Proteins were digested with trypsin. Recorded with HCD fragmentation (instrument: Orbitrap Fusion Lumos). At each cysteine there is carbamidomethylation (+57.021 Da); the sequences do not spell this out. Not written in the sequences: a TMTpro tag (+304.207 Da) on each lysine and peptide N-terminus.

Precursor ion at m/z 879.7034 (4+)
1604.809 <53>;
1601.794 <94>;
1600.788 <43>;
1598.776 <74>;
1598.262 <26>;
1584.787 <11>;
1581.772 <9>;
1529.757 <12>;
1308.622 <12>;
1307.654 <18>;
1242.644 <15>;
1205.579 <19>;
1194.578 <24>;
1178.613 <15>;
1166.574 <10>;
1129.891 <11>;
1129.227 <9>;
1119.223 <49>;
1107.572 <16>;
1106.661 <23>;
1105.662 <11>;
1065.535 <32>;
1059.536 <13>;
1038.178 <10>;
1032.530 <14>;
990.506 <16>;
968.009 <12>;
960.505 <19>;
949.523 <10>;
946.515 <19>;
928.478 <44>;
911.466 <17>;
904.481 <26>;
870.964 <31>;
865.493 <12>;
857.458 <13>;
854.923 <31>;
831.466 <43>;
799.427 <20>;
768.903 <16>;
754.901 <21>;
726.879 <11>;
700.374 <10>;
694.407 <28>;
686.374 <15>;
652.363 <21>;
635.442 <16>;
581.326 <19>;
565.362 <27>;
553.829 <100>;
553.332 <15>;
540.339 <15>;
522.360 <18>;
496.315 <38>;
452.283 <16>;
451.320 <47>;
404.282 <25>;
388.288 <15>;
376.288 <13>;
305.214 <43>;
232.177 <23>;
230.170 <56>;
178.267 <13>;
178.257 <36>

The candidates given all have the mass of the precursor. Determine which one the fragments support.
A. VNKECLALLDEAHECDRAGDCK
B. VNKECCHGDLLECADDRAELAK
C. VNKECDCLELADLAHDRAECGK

The answer is B. Matched fragment ions of the b and y series: 4 for A, 18 for B and 4 for C.

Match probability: 0.99
Peaks accounted for: [(305.214, "whole tag"), (376.288, "a1"), (404.282, "b1"), (451.320, "y1"), (496.315, "y6^2+"), (522.360, "y2"), (540.339, "b4^2+"), (553.829, "y7^2+"), (635.442, "y3"), (700.374, "b6^2+"), (726.879, "y10^2+"), (768.903, "b7^2+"), (854.923, "b9^2+"), (904.481, "y13^2+"), (911.466, "b10^2+"), (968.009, "b11^2+"), (990.506, "y15^2+"), (1032.530, "b12^2+"), (1038.178, "y21^3+"), (1205.579, "b15^2+")]